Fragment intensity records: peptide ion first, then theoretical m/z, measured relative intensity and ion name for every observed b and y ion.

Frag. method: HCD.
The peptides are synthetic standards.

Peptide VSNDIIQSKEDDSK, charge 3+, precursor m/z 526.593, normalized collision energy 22
-----
187.108 (19) b2
234.145 (13) y2
416.178 (3) b4
468.717 (3) y8²⁺
525.259 (14) y9²⁺
529.262 (3) b5
581.801 (10) y10²⁺
639.315 (13) y11²⁺
642.346 (1) b6
672.818 (11) b12²⁺
696.336 (87) y12²⁺
739.852 (100) y13²⁺
808.368 (1) y7
936.427 (1) y8
-----

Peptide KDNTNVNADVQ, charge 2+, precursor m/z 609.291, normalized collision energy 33
-----
147.076 (100) y1
244.129 (6) b2
246.145 (16) y2
287.135 (2) b5²⁺
393.691 (2) b7²⁺
429.209 (4) b8²⁺
573.263 (3) b5
672.331 (10) b6
786.374 (5) b7
857.411 (5) b8
972.438 (30) b9
974.454 (3) y9
1071.506 (11) b10
1089.481 (3) y10
-----

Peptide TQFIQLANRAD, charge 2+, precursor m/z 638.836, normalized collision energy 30
-----
230.114 (100) b2
361.183 (4) y3
377.182 (50) b3
394.206 (3) y7²⁺
475.226 (15) y4
490.266 (9) b4
524.283 (7) y9²⁺
546.263 (38) y5
618.325 (5) b5
659.347 (37) y6
731.409 (8) b6
787.406 (61) y7
802.446 (13) b7
900.490 (44) y8
1047.558 (70) y9
-----

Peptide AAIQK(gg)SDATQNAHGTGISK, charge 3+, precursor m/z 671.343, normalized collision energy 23
-----
143.081 (9) b2
147.113 (7) y1
234.145 (16) y2
256.166 (16) b3
384.224 (7) b4
557.286 (14) y11²⁺
562.320 (18) y6
592.805 (52) y12²⁺
626.362 (29) b5
650.318 (27) y13²⁺
657.326 (11) b12²⁺
693.834 (100) y14²⁺
699.378 (20) y7
725.855 (14) b13²⁺
770.416 (9) y8
814.903 (96) y15²⁺
828.421 (9) b7
878.932 (70) y16²⁺
884.458 (12) y9
889.943 (7) b17²⁺
935.474 (21) y17²⁺
-----